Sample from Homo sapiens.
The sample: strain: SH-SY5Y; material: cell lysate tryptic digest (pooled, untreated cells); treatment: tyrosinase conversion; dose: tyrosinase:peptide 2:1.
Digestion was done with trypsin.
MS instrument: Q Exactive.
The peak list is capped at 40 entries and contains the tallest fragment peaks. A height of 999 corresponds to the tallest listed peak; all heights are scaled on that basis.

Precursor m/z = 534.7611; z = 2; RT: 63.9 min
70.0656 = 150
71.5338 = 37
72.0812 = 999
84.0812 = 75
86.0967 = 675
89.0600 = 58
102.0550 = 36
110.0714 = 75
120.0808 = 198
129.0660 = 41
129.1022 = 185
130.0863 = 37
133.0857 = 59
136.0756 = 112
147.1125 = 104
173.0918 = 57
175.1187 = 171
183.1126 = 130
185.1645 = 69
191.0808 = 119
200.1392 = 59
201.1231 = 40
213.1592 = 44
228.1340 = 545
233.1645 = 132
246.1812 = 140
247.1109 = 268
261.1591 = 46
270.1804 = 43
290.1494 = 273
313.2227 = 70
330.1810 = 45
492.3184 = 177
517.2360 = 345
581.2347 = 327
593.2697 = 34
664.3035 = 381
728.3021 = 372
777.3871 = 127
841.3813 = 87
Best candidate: AGVLFGM[Oxidation]SDR
ID confidence: secure
Elemental formula: C45H73N13O15S | Calculated monoisotopic mass: 1067.5070 Da | Precursor error: +0.6 ppm | Share of listed intensity explained: 71% | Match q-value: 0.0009 | Measured neutral mass: 1067.508 Da
Marked peaks:
- y1, 175.12
- y2, 290.15
- y5, 581.23
- y6, 728.30
- y7, 841.38
- b2, 129.07
- b3, 228.13
- y5-CH4SO, 517.24
- y6-CH4SO, 664.30
- y7-CH4SO, 777.39
- a3, 200.14
- VL-CO internal, 185.16
- VL internal, 213.16
- LF-CO internal, 233.16
- LF internal, 261.16
- GVL internal, 270.18
- V immonium, 72.08
- L/I immonium, 86.10
- F immonium, 120.08